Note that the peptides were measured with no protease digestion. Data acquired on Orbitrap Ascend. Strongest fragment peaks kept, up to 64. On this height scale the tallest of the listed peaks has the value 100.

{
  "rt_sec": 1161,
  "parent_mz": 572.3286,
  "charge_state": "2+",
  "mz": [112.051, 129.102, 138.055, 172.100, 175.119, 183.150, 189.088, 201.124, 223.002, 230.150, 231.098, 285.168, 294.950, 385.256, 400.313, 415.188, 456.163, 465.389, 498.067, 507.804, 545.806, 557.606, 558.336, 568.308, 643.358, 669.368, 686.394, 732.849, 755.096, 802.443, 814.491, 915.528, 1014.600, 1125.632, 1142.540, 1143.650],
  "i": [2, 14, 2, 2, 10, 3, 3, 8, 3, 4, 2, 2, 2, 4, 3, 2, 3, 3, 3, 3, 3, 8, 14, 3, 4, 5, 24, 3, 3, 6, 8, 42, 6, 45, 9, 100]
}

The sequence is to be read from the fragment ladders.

Precursor m/z = 572.3286, charge = 2+, neutral mass = 1142.643 Da.

y-ion ladder, read starting at the C-terminus, from H2O plus a proton (19.018):
y1 175.119: +156.101 = R
y? 558.336: +383.217 = a stretch of undetermined residues
y? 686.394: +128.058 = Q
y? 814.491: +128.097 = K
y? 915.528: +101.037 = T
y? 1014.600: +99.072 = V
Gap between the last y ion and the whole peptide (MH+): 129.05 = E

Reading, N- to C-terminus: EVTKQ<gap 383.217>R (unresolved stretches are given as masses).

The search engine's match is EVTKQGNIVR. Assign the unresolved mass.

GNIV weighs 383.217, for the gap of 383.217.
Total: 1142.641 Da calculated, 1142.643 Da from the precursor.

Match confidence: 99%
Ion assignments: {"prec": 1143.650, "y8": 915.528, "y6": 686.394, "y5": 558.336, "y1": 175.119, "y7": 814.491, "a2": 201.124, "y9": 1014.600, "y6-NH3": 669.368, "b5-H2O": 568.308, "y9++": 507.804}